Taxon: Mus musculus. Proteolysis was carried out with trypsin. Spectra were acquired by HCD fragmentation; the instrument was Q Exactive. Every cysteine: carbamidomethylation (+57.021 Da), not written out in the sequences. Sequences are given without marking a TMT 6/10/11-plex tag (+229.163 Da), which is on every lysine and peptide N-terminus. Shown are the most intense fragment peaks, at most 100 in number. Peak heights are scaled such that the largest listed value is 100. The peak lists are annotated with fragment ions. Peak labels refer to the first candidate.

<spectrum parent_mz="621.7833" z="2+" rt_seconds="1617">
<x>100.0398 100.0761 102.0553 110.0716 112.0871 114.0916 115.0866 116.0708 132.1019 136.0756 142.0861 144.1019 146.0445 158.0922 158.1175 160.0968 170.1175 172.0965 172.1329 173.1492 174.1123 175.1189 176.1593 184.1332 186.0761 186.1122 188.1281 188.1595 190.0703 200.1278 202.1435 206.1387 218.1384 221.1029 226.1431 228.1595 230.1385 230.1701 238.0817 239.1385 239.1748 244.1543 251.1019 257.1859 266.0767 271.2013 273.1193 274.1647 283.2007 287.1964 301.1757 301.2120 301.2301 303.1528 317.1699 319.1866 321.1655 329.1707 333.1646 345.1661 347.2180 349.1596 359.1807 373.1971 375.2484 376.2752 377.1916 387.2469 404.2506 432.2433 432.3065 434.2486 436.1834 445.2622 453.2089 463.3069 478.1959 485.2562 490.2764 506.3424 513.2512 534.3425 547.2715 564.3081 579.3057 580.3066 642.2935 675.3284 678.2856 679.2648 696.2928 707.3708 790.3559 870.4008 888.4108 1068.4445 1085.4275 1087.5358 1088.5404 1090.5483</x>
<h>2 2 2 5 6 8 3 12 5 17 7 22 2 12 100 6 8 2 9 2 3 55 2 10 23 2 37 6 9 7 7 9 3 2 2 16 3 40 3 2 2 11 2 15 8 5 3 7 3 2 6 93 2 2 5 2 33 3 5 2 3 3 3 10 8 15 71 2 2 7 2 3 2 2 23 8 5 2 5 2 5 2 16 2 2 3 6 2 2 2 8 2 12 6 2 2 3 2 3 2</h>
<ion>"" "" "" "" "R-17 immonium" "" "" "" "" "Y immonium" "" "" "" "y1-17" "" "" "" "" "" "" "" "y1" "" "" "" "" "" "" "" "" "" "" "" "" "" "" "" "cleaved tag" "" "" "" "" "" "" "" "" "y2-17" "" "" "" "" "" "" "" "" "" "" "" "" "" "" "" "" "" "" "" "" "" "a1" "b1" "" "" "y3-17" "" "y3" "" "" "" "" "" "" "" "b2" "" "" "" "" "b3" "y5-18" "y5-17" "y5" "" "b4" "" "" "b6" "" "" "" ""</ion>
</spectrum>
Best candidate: W(ox)DQDYDR
Reliability: high, 90%
Modifications: oxidation on W1
Chemical formula: C51[13C]4H76N13[15N]O19
Theoretical neutral mass: 1241.5516 Da
Error: +0.4 ppm
Explained intensity: 22%
Bonds covered: 5 of 6
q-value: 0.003
Protein: Twinfilin-2 (Twf2, Q9Z0P5)
Measured neutral mass: 1241.552 Da